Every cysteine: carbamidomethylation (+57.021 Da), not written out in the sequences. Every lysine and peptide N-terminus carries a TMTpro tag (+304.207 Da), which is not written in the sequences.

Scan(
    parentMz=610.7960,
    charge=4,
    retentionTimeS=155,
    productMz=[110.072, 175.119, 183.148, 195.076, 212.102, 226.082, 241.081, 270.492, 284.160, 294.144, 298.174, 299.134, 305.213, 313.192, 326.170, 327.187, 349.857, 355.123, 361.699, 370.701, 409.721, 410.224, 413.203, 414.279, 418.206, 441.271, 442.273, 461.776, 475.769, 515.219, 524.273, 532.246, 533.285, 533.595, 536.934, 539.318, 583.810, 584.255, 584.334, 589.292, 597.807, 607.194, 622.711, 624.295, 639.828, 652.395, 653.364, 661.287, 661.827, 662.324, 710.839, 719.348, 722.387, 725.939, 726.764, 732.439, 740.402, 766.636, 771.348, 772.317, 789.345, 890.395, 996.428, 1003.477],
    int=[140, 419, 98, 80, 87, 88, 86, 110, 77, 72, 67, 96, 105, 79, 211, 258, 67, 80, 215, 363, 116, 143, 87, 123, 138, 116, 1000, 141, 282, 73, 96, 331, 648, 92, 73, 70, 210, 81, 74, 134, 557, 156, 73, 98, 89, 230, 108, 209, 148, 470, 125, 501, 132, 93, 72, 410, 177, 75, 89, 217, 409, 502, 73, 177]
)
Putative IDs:
1) HPNSPLDEENLTQENQDR (99%)
Chemical formula: C94[13C]7H159N29[15N]2O39
Monoisotopic mass: 2439.1587 Da
Explained intensity: 74%
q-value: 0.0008
Protein: Alpha-1-antichymotrypsin (SERPINA3, P01011)
Termini: one end was not made by the enzyme
Identified fragments:
immonium H	110.072
y1	175.119
internal PN	212.102
internal SPL	298.174
internal PNS	299.134
tag ion	305.213
internal PLD	326.170
b3 2+	327.187
b4-H2O 2+	361.699
b4 2+	370.701
b5-H2O 2+	410.224
internal SPLD	413.203
a1	414.279
y3	418.206
b1	442.273
b6 2+	475.769
y4-NH3	515.219
b7-H2O 2+	524.273
y4	532.246
b7 2+	533.285
b2	539.318
internal PLDEE	584.255
b8-NH3 2+	589.292
b8 2+	597.807
internal PNSPLD	624.295
b3	653.364
y5	661.287
b9 2+	662.324
b10-NH3 2+	710.839
b10 2+	719.348
b4-H2O	722.387
b4	740.402
y6-NH3	772.317
y6	789.345
y7	890.395
y8	1003.477

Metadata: The specimen is from Homo sapiens. Sample details: run type: fraction series; material: spinal cord tissue; extract: high-pH reversed-phase peptide fraction; fraction: 23. Digestion was done with trypsin. Acquisition: HCD on Orbitrap Astral.